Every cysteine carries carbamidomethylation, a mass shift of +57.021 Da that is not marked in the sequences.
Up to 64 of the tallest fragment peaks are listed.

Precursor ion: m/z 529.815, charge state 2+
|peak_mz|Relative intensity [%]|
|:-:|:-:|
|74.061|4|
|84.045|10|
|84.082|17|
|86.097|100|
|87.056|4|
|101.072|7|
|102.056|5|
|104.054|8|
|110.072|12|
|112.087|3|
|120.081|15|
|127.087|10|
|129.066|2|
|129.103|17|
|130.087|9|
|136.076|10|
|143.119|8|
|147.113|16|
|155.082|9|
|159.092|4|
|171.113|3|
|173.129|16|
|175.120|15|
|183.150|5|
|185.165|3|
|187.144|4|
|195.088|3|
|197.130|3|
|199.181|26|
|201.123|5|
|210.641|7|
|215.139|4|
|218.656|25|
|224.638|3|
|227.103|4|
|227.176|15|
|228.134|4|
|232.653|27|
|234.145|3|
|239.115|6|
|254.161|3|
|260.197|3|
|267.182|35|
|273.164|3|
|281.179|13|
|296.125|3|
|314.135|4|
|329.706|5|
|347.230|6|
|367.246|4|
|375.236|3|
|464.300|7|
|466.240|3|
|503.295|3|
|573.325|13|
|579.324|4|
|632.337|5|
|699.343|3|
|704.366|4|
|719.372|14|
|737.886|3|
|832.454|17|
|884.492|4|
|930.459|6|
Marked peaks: imm. E-H2O (84.045), imm. L/I (86.097), imm. Q (101.072), imm. E (102.056), imm. R-NH3 (112.087), y1 (175.120), a2 (199.181), b2 (227.176), y3 (375.236), y4 (503.295), y5 (632.337), y6 (719.372), y7 (832.454)
Best match: LLLSEQLSR (confidence 99%)
Mods: none
Chemical formula: C46H83N13O15
Share of listed intensity explained: 36%
Bonds covered: 6 of 8
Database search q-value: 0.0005
Source protein: Huntingtin (HTT, P42858)
Position in protein: 2885-2893
Observed mass: 1057.615 Da
Order not shown by the fragments: L7-S8
Probable second peptide in the scan: LPRPPPPEMPESLK [z=3] - y1 (147.113), y2 (260.197), y3 (347.230), b3 (367.246), b4 (464.300), y5 (573.325), y6 (704.366), y8 (930.459)

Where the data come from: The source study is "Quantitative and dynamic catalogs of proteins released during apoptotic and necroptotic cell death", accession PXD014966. The analysed material came from Homo sapiens. Experimental condition: time: 7 h; method: label-free. The protein sample was treated with trypsin for digestion. Fragmentation method: HCD.